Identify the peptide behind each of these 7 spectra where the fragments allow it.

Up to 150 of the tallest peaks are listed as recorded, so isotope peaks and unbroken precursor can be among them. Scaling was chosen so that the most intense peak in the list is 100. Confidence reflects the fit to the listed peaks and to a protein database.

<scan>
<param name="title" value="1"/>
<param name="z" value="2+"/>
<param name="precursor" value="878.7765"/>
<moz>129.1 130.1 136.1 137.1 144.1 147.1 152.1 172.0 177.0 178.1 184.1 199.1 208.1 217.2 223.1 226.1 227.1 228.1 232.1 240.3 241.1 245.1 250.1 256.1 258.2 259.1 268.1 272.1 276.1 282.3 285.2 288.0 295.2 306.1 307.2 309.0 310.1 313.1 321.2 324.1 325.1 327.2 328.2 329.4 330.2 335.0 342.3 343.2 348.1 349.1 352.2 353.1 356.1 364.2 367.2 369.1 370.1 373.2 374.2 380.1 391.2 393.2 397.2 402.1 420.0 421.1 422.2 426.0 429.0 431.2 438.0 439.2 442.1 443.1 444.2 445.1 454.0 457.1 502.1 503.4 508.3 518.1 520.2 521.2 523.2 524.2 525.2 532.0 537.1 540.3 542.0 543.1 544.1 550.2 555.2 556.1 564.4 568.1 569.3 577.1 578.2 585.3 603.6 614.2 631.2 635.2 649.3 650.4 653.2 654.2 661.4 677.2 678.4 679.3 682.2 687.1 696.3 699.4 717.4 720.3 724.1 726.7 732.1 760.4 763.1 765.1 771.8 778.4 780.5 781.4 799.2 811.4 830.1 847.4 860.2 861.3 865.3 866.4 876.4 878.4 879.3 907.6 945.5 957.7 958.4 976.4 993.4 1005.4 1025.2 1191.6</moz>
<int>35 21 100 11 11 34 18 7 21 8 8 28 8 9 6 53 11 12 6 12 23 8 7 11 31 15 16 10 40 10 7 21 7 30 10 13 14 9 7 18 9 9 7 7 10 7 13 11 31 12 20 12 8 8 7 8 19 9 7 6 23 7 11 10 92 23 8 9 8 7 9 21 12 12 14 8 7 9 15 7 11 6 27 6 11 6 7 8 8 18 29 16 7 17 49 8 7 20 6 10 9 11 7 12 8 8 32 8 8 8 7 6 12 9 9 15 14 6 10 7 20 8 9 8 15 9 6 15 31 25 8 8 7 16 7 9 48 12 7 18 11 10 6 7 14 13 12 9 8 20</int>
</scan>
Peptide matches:
1. GGGS[Phospho]ES[Phospho]EQSEEEDEK (prob. 99%)
Explained peaks: 129.1 (y1-H2O), 144.1 (a3), 147.1 (y1), 172.0 (b3), 241.1 (b4-H3PO4), 258.2 (y2-H2O), 276.1 (y2), 370.1 (b5-H3PO4), 373.2 (y3-H2O), 391.2 (y3), 520.2 (y4), 521.2 (y4 iso1), 537.1 (b6-H3PO4), 631.2 (y5-H2O), 635.2 (b6), 649.3 (y5), 650.4 (y5 iso1), 778.4 (y6), 865.3 (y7), 866.4 (y7 iso1), 976.4 (y8-NH3), 993.4 (y8)

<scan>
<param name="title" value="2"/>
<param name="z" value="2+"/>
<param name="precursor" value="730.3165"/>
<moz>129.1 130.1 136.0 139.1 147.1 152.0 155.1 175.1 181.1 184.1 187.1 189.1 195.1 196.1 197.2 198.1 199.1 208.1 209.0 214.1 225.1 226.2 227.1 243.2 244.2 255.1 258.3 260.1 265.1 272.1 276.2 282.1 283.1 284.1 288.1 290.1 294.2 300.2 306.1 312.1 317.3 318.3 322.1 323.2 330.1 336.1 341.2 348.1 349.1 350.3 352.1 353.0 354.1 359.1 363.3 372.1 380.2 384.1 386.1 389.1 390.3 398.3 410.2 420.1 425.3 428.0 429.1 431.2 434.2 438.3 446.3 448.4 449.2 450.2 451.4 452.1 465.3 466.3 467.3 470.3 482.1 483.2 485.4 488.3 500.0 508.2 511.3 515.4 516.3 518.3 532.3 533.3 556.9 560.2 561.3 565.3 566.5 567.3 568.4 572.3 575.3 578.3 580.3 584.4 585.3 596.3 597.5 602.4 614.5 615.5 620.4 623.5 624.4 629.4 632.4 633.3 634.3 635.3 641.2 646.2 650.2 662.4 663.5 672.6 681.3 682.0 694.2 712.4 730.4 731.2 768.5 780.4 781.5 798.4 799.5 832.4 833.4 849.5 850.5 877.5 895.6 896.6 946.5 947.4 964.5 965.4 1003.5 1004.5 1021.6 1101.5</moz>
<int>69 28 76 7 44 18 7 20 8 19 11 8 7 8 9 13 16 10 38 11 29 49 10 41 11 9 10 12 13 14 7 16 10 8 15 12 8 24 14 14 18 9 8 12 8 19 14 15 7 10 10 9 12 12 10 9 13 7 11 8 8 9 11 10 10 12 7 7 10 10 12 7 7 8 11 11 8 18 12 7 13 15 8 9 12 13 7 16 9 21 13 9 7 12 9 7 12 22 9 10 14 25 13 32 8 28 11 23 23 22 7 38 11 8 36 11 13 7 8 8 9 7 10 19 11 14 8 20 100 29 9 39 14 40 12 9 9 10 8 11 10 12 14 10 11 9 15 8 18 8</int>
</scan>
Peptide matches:
1. NKGPS[Phospho]PVSS[Phospho]EGIK (prob. 80%)
2. NKGPS[Phospho]PVS[Phospho]SEGIK (prob. 15%)
Explained peaks (top candidate): 129.1 (y1-H2O), 147.1 (y1), 225.1 (b2-H2O), 226.2 (b2-NH3), 243.2 (b2), 260.1 (y2), 272.1 (a3), 300.2 (b3), 317.3 (y3), 380.2 (b4-NH3), 446.3 (y4), 466.3 (b5-H3PO4), 515.4 (y5-H3PO4), 602.4 (y6-H3PO4), 662.4 (b7-H3PO4), 798.4 (y8-H3PO4)

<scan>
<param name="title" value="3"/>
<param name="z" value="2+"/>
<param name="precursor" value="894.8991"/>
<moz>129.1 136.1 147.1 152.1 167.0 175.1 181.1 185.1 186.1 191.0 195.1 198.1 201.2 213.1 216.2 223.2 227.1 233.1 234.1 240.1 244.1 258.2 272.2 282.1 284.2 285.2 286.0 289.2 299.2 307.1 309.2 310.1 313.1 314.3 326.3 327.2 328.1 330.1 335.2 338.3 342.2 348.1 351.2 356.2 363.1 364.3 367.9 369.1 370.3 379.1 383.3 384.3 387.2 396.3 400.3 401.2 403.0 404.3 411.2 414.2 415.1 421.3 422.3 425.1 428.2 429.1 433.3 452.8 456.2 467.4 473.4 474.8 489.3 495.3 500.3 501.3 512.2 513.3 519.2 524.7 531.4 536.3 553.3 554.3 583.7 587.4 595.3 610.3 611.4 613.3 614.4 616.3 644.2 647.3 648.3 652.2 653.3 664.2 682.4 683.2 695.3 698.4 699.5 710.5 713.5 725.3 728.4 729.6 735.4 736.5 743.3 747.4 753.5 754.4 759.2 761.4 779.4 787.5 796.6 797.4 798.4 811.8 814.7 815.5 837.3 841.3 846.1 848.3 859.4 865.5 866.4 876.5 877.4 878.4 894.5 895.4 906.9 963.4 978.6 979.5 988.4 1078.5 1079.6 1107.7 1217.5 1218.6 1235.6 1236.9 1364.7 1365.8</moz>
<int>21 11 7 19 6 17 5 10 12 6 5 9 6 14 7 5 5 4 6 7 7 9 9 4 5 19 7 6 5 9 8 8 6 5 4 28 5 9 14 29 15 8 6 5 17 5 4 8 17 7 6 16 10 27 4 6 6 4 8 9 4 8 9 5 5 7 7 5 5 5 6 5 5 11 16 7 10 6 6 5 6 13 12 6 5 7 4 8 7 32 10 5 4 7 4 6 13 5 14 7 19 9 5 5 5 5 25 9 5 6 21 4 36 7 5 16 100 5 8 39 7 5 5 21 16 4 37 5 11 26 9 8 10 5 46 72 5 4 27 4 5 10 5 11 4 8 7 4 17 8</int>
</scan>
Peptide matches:
1. S[Phospho]KEEQELHDIHSTR (prob. 99%)
Explained peaks: 175.1 (y1), 198.1 (b2-H3PO4), 258.2 (y2-H2O), 327.2 (b3-H3PO4), 363.1 (y3), 364.3 (y3 iso1), 425.1 (b3), 456.2 (b4-H3PO4), 500.3 (y4), 501.3 (y4 iso1), 613.3 (y5), 614.4 (y5 iso1), 664.2 (b5-H2O), 682.4 (b5), 683.2 (b5 iso1), 713.5 (b6-H3PO4), 728.4 (y6), 846.1 (prec-H3PO4++), 865.5 (y7), 866.4 (y7 iso1), 963.4 (b8-H3PO4), 978.6 (y8), 979.5 (y8 iso1), 1078.5 (b9-H3PO4), 1079.6 (b9-H3PO4 iso1), 1107.7 (y9), 1218.6 (y10-NH3), 1235.6 (y10), 1364.7 (y11), 1365.8 (y11 iso1)

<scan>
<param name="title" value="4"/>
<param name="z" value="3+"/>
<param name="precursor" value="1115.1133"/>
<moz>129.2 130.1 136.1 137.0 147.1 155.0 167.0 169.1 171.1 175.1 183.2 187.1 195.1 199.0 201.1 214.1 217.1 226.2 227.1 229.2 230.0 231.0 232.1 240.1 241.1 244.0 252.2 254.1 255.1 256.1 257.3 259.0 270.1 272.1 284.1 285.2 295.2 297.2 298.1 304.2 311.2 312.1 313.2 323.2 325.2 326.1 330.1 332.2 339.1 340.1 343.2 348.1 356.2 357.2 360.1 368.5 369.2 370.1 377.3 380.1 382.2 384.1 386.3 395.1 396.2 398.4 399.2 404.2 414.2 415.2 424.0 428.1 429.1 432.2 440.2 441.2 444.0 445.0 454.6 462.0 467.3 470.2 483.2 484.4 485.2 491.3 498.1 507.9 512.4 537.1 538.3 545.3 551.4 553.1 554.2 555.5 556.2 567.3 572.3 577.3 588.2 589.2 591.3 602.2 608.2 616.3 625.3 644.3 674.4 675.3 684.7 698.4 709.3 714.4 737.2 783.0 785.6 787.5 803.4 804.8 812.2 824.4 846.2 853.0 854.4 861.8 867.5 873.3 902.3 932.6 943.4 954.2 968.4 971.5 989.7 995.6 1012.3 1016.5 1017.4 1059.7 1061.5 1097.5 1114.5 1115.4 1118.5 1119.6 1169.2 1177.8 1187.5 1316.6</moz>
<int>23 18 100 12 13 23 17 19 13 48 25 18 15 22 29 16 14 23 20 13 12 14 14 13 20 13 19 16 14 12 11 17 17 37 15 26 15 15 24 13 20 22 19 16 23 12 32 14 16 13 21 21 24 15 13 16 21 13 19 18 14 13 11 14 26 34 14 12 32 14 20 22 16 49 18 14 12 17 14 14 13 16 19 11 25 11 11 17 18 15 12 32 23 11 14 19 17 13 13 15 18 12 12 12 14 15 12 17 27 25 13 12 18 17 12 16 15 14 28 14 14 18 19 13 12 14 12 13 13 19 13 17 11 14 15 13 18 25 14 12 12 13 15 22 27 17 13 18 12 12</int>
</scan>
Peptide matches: unidentified

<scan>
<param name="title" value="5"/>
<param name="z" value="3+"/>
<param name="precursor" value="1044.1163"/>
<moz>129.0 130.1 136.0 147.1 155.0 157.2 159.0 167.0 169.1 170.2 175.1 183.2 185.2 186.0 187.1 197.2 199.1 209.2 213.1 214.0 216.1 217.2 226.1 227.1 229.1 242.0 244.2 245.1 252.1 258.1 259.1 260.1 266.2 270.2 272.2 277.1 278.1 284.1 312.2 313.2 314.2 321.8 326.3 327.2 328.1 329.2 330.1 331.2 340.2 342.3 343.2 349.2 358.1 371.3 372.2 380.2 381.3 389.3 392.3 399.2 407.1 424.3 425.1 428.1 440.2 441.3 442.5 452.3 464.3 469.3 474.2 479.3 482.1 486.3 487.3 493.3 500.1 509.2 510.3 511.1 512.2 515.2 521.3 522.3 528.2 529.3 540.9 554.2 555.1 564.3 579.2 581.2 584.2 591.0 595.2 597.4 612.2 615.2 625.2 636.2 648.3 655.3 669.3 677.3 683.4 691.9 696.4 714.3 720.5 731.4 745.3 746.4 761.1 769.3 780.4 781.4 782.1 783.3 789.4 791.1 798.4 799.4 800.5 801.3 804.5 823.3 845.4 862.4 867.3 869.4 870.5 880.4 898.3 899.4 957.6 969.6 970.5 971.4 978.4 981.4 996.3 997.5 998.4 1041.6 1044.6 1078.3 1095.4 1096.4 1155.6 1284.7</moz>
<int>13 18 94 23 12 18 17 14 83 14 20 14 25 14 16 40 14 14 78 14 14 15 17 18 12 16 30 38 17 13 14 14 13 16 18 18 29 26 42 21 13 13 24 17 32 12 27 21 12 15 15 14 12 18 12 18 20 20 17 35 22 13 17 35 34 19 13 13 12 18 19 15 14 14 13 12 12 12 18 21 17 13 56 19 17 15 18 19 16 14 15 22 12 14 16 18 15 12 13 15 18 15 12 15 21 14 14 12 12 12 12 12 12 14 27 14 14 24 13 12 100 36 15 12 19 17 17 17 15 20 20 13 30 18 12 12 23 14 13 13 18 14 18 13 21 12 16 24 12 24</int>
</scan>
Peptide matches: no reliable match

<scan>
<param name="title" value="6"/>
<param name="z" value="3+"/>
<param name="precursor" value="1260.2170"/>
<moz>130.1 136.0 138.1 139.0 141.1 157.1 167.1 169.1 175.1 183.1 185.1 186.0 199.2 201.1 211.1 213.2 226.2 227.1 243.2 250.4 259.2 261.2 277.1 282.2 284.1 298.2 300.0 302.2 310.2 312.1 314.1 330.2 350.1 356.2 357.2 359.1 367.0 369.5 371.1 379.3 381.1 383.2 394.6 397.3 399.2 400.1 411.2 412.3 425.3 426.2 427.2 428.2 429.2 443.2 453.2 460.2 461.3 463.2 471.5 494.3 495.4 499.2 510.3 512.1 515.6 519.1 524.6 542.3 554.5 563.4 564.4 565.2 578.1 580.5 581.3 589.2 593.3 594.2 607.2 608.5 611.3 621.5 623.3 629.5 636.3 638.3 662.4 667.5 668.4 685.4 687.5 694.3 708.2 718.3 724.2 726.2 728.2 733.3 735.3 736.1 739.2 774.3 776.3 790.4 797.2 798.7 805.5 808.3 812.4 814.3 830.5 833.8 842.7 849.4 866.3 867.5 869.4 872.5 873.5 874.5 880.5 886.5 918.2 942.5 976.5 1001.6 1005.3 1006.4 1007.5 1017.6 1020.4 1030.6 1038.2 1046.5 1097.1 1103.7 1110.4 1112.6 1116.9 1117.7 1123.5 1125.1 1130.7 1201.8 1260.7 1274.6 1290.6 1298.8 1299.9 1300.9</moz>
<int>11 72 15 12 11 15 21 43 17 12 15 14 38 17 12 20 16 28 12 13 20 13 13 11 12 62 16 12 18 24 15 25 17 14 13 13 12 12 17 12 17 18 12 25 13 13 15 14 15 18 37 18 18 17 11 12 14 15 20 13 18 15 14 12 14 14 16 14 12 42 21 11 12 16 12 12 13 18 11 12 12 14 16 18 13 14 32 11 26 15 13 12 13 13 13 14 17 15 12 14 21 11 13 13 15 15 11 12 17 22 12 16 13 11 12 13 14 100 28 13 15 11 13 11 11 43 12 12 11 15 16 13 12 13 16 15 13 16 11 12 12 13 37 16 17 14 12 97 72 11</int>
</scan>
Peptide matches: unknown

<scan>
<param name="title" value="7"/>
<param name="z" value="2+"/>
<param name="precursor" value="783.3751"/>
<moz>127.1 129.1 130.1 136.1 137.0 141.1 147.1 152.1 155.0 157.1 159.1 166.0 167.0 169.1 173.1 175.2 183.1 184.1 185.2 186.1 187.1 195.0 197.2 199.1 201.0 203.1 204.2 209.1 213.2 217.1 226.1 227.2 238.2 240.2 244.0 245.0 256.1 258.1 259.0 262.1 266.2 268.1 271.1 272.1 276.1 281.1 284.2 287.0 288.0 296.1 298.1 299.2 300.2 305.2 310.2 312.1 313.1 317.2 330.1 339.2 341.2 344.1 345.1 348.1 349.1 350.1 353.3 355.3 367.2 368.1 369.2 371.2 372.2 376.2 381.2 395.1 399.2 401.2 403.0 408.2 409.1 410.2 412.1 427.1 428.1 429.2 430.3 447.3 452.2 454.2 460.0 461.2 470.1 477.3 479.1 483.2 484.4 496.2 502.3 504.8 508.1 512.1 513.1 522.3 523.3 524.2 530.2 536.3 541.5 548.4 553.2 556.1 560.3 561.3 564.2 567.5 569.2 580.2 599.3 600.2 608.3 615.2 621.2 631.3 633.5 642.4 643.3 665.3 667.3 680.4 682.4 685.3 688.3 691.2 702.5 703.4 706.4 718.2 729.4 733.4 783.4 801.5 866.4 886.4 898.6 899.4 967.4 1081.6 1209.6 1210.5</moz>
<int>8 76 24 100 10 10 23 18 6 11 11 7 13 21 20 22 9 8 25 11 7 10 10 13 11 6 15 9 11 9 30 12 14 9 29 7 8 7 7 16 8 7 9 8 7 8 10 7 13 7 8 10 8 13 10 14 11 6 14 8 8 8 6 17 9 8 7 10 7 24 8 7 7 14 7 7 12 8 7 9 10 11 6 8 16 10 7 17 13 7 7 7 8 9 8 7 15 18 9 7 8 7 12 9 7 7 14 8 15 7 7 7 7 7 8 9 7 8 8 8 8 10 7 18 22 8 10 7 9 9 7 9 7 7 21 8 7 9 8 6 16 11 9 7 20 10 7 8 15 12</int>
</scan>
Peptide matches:
1. AMPSNS[Phospho]PVAALAATGK (prob. 95%)
Explained peaks: 129.1 (y1-H2O), 147.1 (y1), 175.2 (a2), 185.2 (b2-H2O), 203.1 (b2), 204.2 (y2), 305.2 (y3), 376.2 (y4), 447.3 (y5), 483.2 (b5-H2O), 560.3 (y6), 631.3 (y7), 667.3 (b7-H3PO4), 682.4 (y14++), 702.5 (y8), 703.4 (y8 iso1), 801.5 (y9), 898.6 (y10), 899.4 (y10 iso1), 1081.6 (y12-H3PO4)

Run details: The sample originates from Mus musculus. Note that the instrument was Orbitrap Fusion Lumos. Fragments were measured at unit resolution, so match them within 0.5 m/z.